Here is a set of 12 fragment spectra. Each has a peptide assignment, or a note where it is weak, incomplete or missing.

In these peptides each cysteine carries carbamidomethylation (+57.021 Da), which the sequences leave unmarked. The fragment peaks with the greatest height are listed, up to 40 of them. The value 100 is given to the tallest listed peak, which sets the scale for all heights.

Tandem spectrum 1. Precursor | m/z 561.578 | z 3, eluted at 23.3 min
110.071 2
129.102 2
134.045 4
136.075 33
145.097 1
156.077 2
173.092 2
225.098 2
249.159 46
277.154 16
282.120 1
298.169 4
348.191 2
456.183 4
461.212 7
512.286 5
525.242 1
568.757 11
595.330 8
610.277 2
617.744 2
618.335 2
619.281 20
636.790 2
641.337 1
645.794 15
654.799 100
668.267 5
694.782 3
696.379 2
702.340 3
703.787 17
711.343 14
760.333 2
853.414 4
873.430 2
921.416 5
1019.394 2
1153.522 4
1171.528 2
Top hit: YLATSQPRPDSSGS[+79.9663]H
Estimated probability: 55%
Close rivals: YLATSQPRPDSS[+79.9663]GSH 25%; YLATSQPRPDS[+79.9663]SGSH 20%
Positional isomers that this scan does not fully resolve.
Taxon: Homo sapiens
Peak labels for the first candidate:
  110.071 imm(H)
  136.075 imm(Y)
  145.097 internal AT-CO
  156.077 y1
  173.092 internal AT
  225.098 y2-H3PO4
  249.159 a2
  277.154 b2
  282.120 y3-H3PO4
  348.191 b3
  456.183 y5-H3PO4
  461.212 y9-H3PO4++
  525.242 y10-H3PO4++
  568.757 y11-H3PO4++
  617.744 y11++
  619.281 y12-H3PO4++
  654.799 y13-H3PO4++
  668.267 y12++
  694.782 y13-H2O++
  703.787 y13++
  711.343 y14-H3PO4++
  760.333 y14++
  921.416 y9-H3PO4
  1019.394 y9

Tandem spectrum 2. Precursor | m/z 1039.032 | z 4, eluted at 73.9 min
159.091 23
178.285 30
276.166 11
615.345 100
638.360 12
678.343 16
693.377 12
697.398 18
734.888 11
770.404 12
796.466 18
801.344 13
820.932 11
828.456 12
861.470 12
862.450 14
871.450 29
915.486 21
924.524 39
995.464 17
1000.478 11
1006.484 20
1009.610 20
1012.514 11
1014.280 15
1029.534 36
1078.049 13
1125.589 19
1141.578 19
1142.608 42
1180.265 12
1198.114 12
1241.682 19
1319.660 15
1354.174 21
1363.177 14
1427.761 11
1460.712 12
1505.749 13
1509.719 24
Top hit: RSQIHAPAPAPNDLATTPESVQLQDSWVLNSNVPLETR picked at isotope +1
Estimated probability: 90%
Modifications: none; Formula: C180H287N53O60; Explained intensity: 64%; Taxon: Homo sapiens; Stretches of unproven order: R1-A6, P7-A8, P9-D13, P18-Q22, Q24-D25, N32-V33, P34-E36, T37-R38
Peak labels:
  159.091 imm(W)
  276.166 y2
  615.345 y5
  678.343 b13++
  693.377 b6
  734.888 b14++
  770.404 b15++
  820.932 b16++
  828.456 y7
  861.470 b8
  862.450 b17-H2O++
  871.450 b17++
  915.486 y8
  1029.534 y9
  1125.589 y10-NH3
  1141.578 b22++
  1142.608 y10
  1198.114 b23++
  1241.682 y11
  1319.660 b25++
  1354.174 b26-H2O++
  1363.177 b26++
  1427.761 y12
  1505.749 b28++

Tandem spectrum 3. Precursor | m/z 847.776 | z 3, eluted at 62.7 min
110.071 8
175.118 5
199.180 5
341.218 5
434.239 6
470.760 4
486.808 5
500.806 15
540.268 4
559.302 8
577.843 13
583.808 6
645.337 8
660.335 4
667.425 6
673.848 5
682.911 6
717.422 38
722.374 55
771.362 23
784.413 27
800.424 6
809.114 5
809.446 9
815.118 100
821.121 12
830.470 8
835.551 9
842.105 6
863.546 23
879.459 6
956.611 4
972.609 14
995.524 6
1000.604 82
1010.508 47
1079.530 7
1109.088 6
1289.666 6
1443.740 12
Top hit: RIINLGPVHPGPLS[+79.9663]PEPQPMGVR
Estimated probability: 90%
Modifications: phosphorylation on S14; Formula: C110H182N33O32PS; Explained intensity: 88%; Taxon: Homo sapiens; Stretches of unproven order: R1-G6, P7-V8, P10-G11, P12-L13, P15-E16, P17-Q18, P19-V22
Peak labels:
  110.071 imm(H)
  175.118 y1
  341.218 internal IIN
  500.806 b9++
  540.268 y10-H3PO4++
  559.302 y5
  577.843 b11++
  645.337 y12-H3PO4++
  667.425 b6
  673.848 y13-H3PO4++
  682.911 b13++
  717.422 b14-H3PO4++
  722.374 y14-H3PO4++
  771.362 y14++
  784.413 y7
  815.118 parent-H3PO4+++
  830.470 b16-H3PO4++
  835.551 a8
  842.105 parent-NH3+++
  863.546 b8
  879.459 b16++
  972.609 a9
  1000.604 b9
  1010.508 y9
  1079.530 y10-H3PO4
  1289.666 y12-H3PO4
  1443.740 y14-H3PO4

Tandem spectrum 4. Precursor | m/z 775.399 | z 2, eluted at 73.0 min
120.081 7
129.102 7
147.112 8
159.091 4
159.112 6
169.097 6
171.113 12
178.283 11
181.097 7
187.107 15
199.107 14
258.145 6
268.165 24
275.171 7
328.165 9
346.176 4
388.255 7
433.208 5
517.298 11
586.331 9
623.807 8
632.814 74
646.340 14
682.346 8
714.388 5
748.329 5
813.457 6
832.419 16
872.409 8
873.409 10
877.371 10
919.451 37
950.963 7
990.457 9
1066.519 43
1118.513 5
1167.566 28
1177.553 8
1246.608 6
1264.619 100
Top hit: VSVPTFSWEEIQK
Estimated probability: 99%
Modifications: none; Formula: C72H108N16O22; Explained intensity: 85%; Taxon: Homo sapiens; Stretches of unproven order: V1-S2
Peak labels:
  120.081 imm(F)
  129.102 y1-H2O
  147.112 y1
  159.091 imm(W)
  159.112 a2
  169.097 b2-H2O
  171.113 internal PT-CO
  181.097 internal PT-H2O
  187.107 b2
  199.107 internal PT
  258.145 y2-NH3
  268.165 b3-H2O
  275.171 y2
  328.165 internal PTF-H2O
  346.176 internal PTF
  388.255 y3
  433.208 internal PTFS
  517.298 y4
  623.807 y10-H2O++
  632.814 y10++
  646.340 y5
  682.346 y11++
  748.329 internal PTFSWE
  832.419 y6
  919.451 y7
  1066.519 y8
  1167.566 y9
  1246.608 y10-H2O
  1264.619 y10

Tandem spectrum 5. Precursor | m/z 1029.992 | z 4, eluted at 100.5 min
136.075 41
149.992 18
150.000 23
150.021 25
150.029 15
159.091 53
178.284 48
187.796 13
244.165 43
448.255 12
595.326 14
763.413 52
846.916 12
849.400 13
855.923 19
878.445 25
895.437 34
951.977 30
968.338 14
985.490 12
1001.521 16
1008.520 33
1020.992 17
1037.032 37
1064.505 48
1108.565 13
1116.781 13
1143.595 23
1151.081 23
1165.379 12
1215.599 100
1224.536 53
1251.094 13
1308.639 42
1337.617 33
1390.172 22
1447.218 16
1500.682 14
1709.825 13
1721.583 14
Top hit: GPNPFPQKEDMLAQHVLLGPMEWYLCGEDPAFGFPK picked at isotope +1
Estimated probability: 90%
Modifications: only the fixed ones; Formula: C190H275N45O52S3; Explained intensity: 66%; Taxon: Homo sapiens; Stretches of unproven order: G1-V16, P20-M21, G27-E28, P30-A31, G33-F34, P35-K36
Peak labels:
  136.075 imm(Y)
  159.091 imm(W)
  244.165 y2
  448.255 y4
  595.326 y5
  763.413 y7
  878.445 y8
  895.437 b16++
  951.977 b17++
  1008.520 b18++
  1037.032 b19++
  1064.505 y10
  1151.081 b21++
  1215.599 b22++
  1224.536 y11
  1308.639 b23++
  1337.617 y12
  1390.172 b24++
  1500.682 y13

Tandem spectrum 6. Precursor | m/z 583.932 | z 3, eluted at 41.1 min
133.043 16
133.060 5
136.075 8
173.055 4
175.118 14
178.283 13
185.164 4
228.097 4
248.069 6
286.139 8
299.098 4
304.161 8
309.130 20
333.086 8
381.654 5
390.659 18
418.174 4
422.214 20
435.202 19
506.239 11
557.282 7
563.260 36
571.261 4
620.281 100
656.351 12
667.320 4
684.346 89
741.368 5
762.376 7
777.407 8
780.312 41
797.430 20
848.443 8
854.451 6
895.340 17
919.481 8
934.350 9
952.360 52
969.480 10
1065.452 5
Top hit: NGHIYVIGDCGGAMER picked at isotope +1
Estimated probability: 99%
Modifications: only the fixed ones; Formula: C72H113N23O24S2; Explained intensity: 87%; Taxon: Homo sapiens; Stretches of unproven order: N1-H3, Y5-V6
Peak labels:
  133.043 imm(C(cam))
  136.075 imm(Y)
  173.055 internal GD
  175.118 y1
  286.139 internal IGD
  304.161 y2
  309.130 b3
  333.086 internal GDC
  381.654 y7-H2O++
  390.659 y7++
  418.174 y3-NH3
  422.214 b4
  435.202 y3
  506.239 y4
  563.260 y5
  620.281 y6
  656.351 a6
  667.320 b6-NH3
  684.346 b6
  780.312 y7
  797.430 b7
  854.451 b8
  895.340 y8
  934.350 y9-H2O
  952.360 y9
  969.480 b9
  1065.452 y10

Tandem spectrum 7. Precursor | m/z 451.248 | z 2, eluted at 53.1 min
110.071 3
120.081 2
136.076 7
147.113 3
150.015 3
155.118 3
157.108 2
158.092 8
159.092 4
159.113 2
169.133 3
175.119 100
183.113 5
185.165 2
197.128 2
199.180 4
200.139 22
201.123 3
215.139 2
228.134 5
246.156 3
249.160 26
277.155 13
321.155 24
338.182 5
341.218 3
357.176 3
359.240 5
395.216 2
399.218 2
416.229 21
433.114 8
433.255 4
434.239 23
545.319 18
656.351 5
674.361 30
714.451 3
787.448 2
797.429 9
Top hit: NLEWLAR
Estimated probability: 99%
Modifications: none; Formula: C41H64N12O11; Explained intensity: 51%; Taxon: Homo sapiens; Stretches of unproven order: none
Peak labels:
  157.108 y1-H2O
  158.092 y1-NH3
  159.092 imm(W)
  175.119 y1
  200.139 a2
  228.134 b2
  246.156 y2
  357.176 b3
  359.240 y3
  545.319 y4
  674.361 y5
  787.448 y6

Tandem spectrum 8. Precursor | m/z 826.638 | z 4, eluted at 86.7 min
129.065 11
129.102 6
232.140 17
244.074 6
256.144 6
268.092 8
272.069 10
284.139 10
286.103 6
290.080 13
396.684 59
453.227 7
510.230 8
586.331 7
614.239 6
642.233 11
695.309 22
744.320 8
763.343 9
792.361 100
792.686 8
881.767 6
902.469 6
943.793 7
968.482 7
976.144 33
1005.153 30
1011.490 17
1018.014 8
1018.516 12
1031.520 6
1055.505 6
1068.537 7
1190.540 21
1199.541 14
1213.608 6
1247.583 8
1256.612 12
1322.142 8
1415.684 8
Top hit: ECSPWMSDFKVEFLRNELEIPGQYDGR picked at isotope +1
Estimated probability: 90%
Modifications: only the fixed ones; Formula: C146H216N38O46S2; Explained intensity: 73%; Taxon: Homo sapiens; Stretches of unproven order: E1-C2, M6-K10, E12-E19, G22-Q23, Y24-D25, G26-R27
Peak labels:
  232.140 y2
  256.144 internal PW-CO
  272.069 b2-H2O
  284.139 internal PW
  290.080 b2
  396.684 y7++
  453.227 y8++
  510.230 y4
  642.233 b5-H2O
  695.309 y6
  792.361 y7
  881.767 y22+++
  943.793 y23+++
  968.482 y16++
  976.144 y24+++
  1005.153 y25+++
  1018.014 y17++
  1018.516 y17++ iso1
  1190.540 b19-H2O++
  1199.541 b19++
  1322.142 y22++

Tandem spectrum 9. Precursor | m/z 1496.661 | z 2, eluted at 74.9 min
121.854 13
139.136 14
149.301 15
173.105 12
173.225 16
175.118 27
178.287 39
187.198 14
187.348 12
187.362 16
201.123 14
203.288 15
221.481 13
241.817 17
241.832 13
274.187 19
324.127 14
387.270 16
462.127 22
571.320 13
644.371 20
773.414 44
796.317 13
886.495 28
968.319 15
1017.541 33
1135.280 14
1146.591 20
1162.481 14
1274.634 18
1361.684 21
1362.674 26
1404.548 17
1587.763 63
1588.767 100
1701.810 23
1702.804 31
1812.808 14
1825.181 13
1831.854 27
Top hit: SLLCGEDEAADENPESQEMLEEQLVR picked at isotope +1
Estimated probability: 80%
Close rivals: SLLCGEDEAADEN[+0.9840]PESQEMLEEQLVR 20%
The extra dalton could be deamidation or an isotope peak.
Taxon: Homo sapiens
Peak labels for the first candidate:
  175.118 y1
  201.123 b2
  274.187 y2
  387.270 y3
  462.127 internal CGED
  644.371 y5
  773.414 y6
  886.495 y7
  1017.541 y8
  1146.591 y9
  1274.634 y10
  1361.684 y11
  1404.548 b13
  1587.763 y13
  1588.767 y13 iso1
  1701.810 y14
  1702.804 y14 iso1

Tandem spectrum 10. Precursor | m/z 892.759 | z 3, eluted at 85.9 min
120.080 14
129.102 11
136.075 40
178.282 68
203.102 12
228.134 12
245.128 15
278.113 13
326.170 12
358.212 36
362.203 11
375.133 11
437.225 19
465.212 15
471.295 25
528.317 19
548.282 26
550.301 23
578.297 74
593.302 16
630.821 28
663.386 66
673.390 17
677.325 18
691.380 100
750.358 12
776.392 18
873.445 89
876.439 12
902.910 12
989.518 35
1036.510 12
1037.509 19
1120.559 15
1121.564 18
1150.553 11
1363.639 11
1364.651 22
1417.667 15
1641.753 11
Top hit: NLLN[+0.9840]HPWIMQDYNYPVEWQSK
Estimated probability: 85%
Close rivals: N[+0.9840]LLNHPWIMQDYNYPVEWQSK 10%
Positional isomers that this scan does not fully resolve.
Modifications: deamidation on N4; Formula: C124H174N30O35S; Explained intensity: 39%; Taxon: Homo sapiens; Stretches of unproven order: N1-L2, L3-H5, P6-W7, Q10-D11, Q19-K21
Peak labels for the first candidate:
  129.102 y1-H2O
  136.075 imm(Y)
  228.134 b2
  326.170 internal PVE
  362.203 y3
  375.133 internal MQD
  437.225 y7++
  548.282 y4
  593.302 b5
  677.325 y5
  776.392 y6
  873.445 y7
  876.439 b7
  989.518 b8
  1036.510 y8
  1120.559 b9
  1121.564 b9 iso1
  1150.553 y9
  1363.639 b11

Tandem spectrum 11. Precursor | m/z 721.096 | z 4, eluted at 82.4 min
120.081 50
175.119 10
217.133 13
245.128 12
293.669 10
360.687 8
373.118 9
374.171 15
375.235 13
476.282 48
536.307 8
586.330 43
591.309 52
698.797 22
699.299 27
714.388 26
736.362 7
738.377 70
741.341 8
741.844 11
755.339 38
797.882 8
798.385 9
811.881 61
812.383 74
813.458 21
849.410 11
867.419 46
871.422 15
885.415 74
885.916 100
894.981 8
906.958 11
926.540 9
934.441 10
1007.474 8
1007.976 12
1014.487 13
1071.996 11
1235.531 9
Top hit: GFICQICQHHDIIFPFEFDTTVR picked at isotope +1
Estimated probability: 99%
Modifications: only the fixed ones; Formula: C131H190N34O36S2; Explained intensity: 78%; Taxon: Homo sapiens; Stretches of unproven order: G1-D11, T21-V22
Peak labels:
  120.081 imm(F)
  175.119 y1
  217.133 internal FP-CO
  245.128 internal FP
  360.687 y6-H2O++
  374.171 internal PFE
  375.235 y3
  476.282 y4
  591.309 y5
  698.797 b11++
  699.299 b11++ iso1
  738.377 y6
  755.339 b12++
  811.881 b13++
  812.383 b13++ iso1
  849.410 y7-H2O
  867.419 y7
  885.415 b14++
  885.916 b14++ iso1
  1007.474 b16++
  1007.976 b16++ iso1
  1014.487 y8
  1071.996 b17++

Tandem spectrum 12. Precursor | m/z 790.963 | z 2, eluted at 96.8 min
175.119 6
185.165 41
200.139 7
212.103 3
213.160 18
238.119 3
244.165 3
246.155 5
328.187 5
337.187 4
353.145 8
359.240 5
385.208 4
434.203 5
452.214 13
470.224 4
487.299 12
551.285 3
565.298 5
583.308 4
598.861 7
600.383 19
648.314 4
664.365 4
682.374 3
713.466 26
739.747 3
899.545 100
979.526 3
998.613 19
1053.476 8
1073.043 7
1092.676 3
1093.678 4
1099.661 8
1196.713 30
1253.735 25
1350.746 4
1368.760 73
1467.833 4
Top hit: IVDGPTVWLLQLAR
Estimated probability: 99%
Modifications: none; Formula: C74H121N19O19; Explained intensity: 83%; Taxon: Homo sapiens; Stretches of unproven order: none
Peak labels:
  175.119 y1
  185.165 a2
  213.160 b2
  246.155 y2
  328.187 b3
  359.240 y3
  385.208 b4
  487.299 y4
  565.298 b6-H2O
  583.308 b6
  598.861 y10++
  600.383 y5
  664.365 b7-H2O
  682.374 b7
  713.466 y6
  899.545 y7
  998.613 y8
  1099.661 y9
  1196.713 y10
  1253.735 y11
  1350.746 y12-H2O
  1368.760 y12
  1467.833 y13

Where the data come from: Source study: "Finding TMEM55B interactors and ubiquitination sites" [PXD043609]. Sampled organism(s): Homo sapiens. Sample conditions: strain: U2OS; material: cells; genotype: overexpression of TMEM55B-GFP; extract: GFP immunoprecipitation, gel bands. Digestion was done with trypsin. Fragment spectra were generated by HCD and measured on Orbitrap Fusion Lumos.